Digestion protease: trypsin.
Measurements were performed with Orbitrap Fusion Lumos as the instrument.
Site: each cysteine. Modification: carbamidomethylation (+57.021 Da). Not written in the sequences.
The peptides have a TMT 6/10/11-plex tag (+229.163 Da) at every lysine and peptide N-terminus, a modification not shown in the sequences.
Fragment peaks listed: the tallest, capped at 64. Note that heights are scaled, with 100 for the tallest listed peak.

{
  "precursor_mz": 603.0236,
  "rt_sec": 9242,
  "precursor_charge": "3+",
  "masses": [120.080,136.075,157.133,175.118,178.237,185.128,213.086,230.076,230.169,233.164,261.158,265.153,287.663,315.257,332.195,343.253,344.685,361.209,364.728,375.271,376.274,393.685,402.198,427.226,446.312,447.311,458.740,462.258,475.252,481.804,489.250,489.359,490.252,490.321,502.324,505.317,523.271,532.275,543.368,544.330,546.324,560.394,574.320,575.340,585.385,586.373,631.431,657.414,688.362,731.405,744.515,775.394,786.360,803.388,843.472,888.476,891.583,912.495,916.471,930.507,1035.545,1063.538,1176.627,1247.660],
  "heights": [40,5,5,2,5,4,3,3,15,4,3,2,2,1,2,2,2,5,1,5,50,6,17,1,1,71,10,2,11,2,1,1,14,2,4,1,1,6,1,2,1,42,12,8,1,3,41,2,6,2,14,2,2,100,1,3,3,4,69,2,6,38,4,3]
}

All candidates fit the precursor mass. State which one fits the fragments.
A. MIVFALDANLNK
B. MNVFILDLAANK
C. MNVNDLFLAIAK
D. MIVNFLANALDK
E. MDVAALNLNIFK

Choose C, MNVNDLFLAIAK.

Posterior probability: 0.99
Peaks accounted for:
Imm-F 120.080
int LA-CO 157.133
int LA 185.128
int ND 230.076
whole tag 230.169
int LF-CO 233.164
int LF 261.158
int FLA 332.195
b1 361.209
y1 376.274
y2 447.311
b2 475.252
y3-NH3 543.368
a3 546.324
y3 560.394
b3 574.320
y4 631.431
b4 688.362
y5 744.515
a5 775.394
b5-NH3 786.360
b5 803.388
a6 888.476
y6 891.583
b6 916.471
a7 1035.545
b7 1063.538
b8 1176.627
b9 1247.660